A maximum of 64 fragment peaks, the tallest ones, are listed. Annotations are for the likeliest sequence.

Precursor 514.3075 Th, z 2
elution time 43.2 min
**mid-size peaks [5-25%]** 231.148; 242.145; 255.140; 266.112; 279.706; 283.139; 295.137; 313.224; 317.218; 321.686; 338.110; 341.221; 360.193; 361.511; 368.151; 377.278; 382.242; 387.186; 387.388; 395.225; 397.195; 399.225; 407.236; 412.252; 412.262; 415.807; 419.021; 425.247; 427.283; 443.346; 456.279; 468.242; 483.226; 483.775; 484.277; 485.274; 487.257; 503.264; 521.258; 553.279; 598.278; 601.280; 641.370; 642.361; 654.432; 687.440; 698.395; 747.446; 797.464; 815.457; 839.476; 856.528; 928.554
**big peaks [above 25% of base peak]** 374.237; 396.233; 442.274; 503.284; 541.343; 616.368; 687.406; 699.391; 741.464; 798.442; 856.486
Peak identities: y4 = 616.368, y5 = 687.406, y6 = 815.457, y7 = 928.554, b3 = 341.221, b4 = 412.252, y6-H2O = 797.464, y6-NH3 = 798.442, y6-H2O^2 = 399.225, b4-NH3 = 395.225, a3 = 313.224
Candidates, best first: {"VLQARRER": "probable"}
Modified residues: none
Elemental formula: C42H78N18O12
Theoretical neutral mass: 1026.6047 Da
Mass error: -4.1 ppm
Bond coverage: 4 of 7
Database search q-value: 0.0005
Protein: Protein ZNRD2 (ZNRD2, O60232)
Position in protein: 23-30
Neutral mass: 1026.600 Da
Residues the ladder does not order: R5-R8

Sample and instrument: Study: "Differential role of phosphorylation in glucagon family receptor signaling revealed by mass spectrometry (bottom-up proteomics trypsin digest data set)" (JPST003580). The sample is from Homo sapiens. Proteins were proteolysed with trypsin.